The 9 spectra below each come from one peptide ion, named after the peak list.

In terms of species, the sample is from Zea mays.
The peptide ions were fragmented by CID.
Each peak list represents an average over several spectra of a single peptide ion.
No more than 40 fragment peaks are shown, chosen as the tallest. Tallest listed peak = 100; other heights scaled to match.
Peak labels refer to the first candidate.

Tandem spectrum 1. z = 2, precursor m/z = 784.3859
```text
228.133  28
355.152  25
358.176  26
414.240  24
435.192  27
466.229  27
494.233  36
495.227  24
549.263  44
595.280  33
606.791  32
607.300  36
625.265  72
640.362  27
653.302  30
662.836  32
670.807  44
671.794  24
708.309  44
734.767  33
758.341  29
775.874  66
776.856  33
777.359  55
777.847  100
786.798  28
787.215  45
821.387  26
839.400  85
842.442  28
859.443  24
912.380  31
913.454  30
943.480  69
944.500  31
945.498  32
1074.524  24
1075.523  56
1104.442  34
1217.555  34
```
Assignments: {"228.133": "b2", "414.240": "y4", "466.229": "a4", "494.233": "b4", "495.227": "b4 isotope", "625.265": "b5", "653.302": "b12-NH3²⁺", "670.807": "y12²⁺", "708.309": "b6-H2O", "775.874": "prec-NH3²⁺", "821.387": "b7-H2O", "839.400": "b7", "842.442": "y8", "943.480": "y9", "1074.524": "y10"}
Call: VQEHMTLNSNPAAR, high, 90%
Intensity explained: 41%

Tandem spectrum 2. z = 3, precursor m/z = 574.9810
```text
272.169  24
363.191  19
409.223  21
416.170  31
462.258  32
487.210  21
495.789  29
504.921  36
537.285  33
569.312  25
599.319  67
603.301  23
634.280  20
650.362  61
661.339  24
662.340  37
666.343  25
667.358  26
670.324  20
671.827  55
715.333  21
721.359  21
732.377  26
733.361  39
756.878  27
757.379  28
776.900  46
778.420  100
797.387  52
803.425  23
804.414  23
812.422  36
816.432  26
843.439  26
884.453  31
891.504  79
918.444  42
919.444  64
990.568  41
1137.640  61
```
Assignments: {"272.169": "y2", "409.223": "y3", "416.170": "internal-SDNV", "487.210": "b5", "495.789": "y8²⁺", "537.285": "y4", "569.312": "y9²⁺", "650.362": "y5", "667.358": "y11-NH3²⁺", "715.333": "b7-H2O", "776.900": "y13²⁺", "778.420": "y6", "803.425": "y14-H2O²⁺", "812.422": "y14²⁺", "891.504": "y7", "990.568": "y8", "1137.640": "y9"}
Call: VASDNVFVIQIQHPR, very high, 99%
Intensity explained: 47%

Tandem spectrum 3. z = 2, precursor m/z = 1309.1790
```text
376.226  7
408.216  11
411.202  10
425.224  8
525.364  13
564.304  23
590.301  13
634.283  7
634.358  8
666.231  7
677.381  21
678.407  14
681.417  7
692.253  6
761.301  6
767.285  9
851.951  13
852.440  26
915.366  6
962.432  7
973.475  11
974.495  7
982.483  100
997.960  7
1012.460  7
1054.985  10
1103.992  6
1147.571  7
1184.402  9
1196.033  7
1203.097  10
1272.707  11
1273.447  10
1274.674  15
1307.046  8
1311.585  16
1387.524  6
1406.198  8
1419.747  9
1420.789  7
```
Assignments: {"408.216": "y3", "564.304": "y5", "677.381": "y6", "681.417": "b6", "852.440": "y15-NH3²⁺", "1203.097": "y21²⁺", "1272.707": "y11", "1419.747": "y12"}
Call: VLINLQSEDGEFPQQEIIGVFNK, high, 90%
Intensity explained: 24%

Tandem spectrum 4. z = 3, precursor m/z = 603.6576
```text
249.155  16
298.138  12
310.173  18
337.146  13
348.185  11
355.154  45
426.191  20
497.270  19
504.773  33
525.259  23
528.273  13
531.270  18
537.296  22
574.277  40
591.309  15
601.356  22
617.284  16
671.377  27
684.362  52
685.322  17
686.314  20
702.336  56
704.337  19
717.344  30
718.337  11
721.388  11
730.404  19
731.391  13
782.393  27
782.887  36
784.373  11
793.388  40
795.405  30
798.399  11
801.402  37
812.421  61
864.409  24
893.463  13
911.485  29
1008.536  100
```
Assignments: {"249.155": "a2", "298.138": "internal-APE", "310.173": "y2", "337.146": "internal-PEQ-H2O", "348.185": "b3", "355.154": "internal-PEQ", "426.191": "internal-APEQ", "504.773": "y9²⁺", "537.296": "y5", "574.277": "b5", "684.362": "y6", "702.336": "b6", "784.373": "b7-NH3", "801.402": "b7", "812.421": "y7", "911.485": "y8", "1008.536": "y9"}
Call: YIAPEQVPVQFGGLYK, very high, 99%
Intensity explained: 55%

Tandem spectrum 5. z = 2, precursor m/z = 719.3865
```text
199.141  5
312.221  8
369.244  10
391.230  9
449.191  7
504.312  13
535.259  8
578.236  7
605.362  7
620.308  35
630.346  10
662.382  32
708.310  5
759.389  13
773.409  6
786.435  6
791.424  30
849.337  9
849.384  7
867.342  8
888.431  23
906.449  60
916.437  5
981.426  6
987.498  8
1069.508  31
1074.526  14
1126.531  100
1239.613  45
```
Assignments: {"199.141": "b2", "312.221": "b3", "369.244": "b4", "391.230": "y3", "449.191": "internal-IGYD", "504.312": "y4", "535.259": "y9²⁺", "605.362": "y5", "620.308": "y11²⁺", "662.382": "y6", "773.409": "y7-H2O", "791.424": "y7", "888.431": "y8-H2O", "906.449": "y8", "916.437": "b9-H2O", "1069.508": "y9", "1126.531": "y10", "1239.613": "y11"}
Call: VVIGYDEGTIMIK, very high, 99%
Intensity explained: 83%

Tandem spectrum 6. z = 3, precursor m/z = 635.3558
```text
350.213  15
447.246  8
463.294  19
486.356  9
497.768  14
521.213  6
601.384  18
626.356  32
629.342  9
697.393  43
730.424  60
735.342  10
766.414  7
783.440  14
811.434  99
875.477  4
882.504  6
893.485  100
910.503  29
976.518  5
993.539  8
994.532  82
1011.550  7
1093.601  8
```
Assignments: {"350.213": "b3", "447.246": "y7²⁺", "463.294": "b4", "486.356": "y4", "497.768": "y8²⁺", "521.213": "internal-YEDI", "601.384": "y5", "626.356": "b5", "629.342": "prec-H2O³⁺", "697.393": "b6", "730.424": "y6", "783.440": "a7", "811.434": "b7", "875.477": "y7-H2O", "882.504": "a8", "893.485": "y7", "910.503": "b8", "976.518": "y8-H2O", "993.539": "b9-H2O", "994.532": "y8", "1011.550": "b9", "1093.601": "y9"}
Call: VHLIYANVTYEDILLK, very high, 99%
Intensity explained: 97%

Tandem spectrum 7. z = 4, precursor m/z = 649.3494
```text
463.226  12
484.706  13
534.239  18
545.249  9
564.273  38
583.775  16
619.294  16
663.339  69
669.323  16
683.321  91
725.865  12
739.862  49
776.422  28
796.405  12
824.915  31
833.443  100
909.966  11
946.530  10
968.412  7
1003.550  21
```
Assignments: {"463.226": "y4", "484.706": "b8²⁺", "534.239": "b9²⁺", "564.273": "y5", "583.775": "b10²⁺", "619.294": "b11²⁺", "663.339": "y6", "683.321": "b13²⁺", "739.862": "b14²⁺", "776.422": "y7", "796.405": "b15²⁺", "824.915": "b16²⁺", "833.443": "y8", "909.966": "b18²⁺", "946.530": "y9", "968.412": "b8", "1003.550": "y10"}
Call: YLHSNDTHVVAGALLGIGIVTC(cam)GVK, very high, 99%
Intensity explained: 94%

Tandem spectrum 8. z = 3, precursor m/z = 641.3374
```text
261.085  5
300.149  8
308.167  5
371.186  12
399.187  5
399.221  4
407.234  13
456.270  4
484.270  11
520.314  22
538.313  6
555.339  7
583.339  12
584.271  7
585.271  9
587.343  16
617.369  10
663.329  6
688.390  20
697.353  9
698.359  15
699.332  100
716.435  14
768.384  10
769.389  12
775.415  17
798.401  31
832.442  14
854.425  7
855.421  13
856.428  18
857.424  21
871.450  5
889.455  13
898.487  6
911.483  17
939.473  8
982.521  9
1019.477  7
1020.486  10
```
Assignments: {"308.167": "b3", "399.187": "internal-PVSD", "407.234": "b4", "520.314": "b5", "587.343": "y5", "617.369": "b6", "688.390": "y6", "716.435": "b7", "775.415": "y7", "832.442": "y8", "871.450": "y9-H2O", "889.455": "y9"}
Call: VAHVLPVSDDGGSTAEIVR, very high, 99%
Intensity explained: 29%

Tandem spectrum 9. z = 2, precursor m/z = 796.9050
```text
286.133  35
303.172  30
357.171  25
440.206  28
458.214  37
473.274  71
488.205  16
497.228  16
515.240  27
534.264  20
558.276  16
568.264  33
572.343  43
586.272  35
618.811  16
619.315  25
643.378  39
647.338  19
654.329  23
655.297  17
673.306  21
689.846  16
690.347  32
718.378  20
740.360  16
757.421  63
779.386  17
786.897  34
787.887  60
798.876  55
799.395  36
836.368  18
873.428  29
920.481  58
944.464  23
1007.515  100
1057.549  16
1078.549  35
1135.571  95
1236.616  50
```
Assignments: {"286.133": "b3", "303.172": "y3", "357.171": "b4", "440.206": "b5-H2O", "458.214": "b5", "473.274": "y5", "497.228": "b6-H2O", "515.240": "b6", "558.276": "a7", "568.264": "b7-H2O", "572.343": "y6", "586.272": "b7", "618.811": "y13²⁺", "643.378": "y7", "654.329": "y14²⁺", "655.297": "b8-H2O", "673.306": "b8", "689.846": "y15²⁺", "757.421": "y8", "787.887": "prec-H2O²⁺", "836.368": "b9", "920.481": "y9", "1007.515": "y10", "1078.549": "y11", "1135.571": "y12", "1236.616": "y13"}
Call: VDAATGASYNAVGIAGR, very high, 99%
Intensity explained: 74%